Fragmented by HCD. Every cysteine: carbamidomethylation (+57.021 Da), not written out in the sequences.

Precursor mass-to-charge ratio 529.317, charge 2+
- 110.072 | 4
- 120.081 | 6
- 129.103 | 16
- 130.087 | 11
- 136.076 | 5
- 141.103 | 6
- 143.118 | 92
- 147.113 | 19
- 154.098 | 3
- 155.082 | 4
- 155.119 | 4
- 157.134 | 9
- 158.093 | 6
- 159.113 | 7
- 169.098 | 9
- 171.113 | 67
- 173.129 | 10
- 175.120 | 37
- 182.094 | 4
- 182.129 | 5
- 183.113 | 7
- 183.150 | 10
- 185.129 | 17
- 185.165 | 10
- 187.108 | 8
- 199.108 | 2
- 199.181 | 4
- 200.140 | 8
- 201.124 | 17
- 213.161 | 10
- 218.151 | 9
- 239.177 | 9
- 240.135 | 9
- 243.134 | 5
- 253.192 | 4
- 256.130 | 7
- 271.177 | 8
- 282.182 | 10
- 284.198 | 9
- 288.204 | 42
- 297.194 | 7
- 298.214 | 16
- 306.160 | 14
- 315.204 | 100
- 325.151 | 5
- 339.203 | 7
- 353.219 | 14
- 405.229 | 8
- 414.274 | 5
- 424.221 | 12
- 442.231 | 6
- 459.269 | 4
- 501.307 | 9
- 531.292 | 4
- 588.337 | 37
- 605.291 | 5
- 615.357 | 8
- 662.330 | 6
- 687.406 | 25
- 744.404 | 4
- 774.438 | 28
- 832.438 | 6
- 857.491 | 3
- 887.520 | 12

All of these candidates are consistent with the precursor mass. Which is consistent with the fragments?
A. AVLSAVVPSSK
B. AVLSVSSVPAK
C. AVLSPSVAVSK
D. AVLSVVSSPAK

It's B: AVLSVSSVPAK. Matched b and y fragment ions: 6 for A, 11 for B, 6 for C and 9 for D.

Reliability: confident, 99%
Peak labels: 147.11 y1+, 218.15 y2+, 315.20 y3+, 414.27 y4+, 501.31 y5+, 588.34 y6+, 687.41 y7+, 774.44 y8+, 887.52 y9+, 171.11 b2+, 284.20 b3+, 129.10 y1-H2O+, 130.09 y1-NH3+, 200.14 y2-H2O+, 201.12 y2-NH3+, 297.19 y3-H2O+, 353.22 b4-H2O+, 143.12 a2+, 141.10 internal PA-CO, 159.11 internal SV-CO, 169.10 internal PA, 185.17 internal VL-CO, 187.11 internal SV, 213.16 internal VL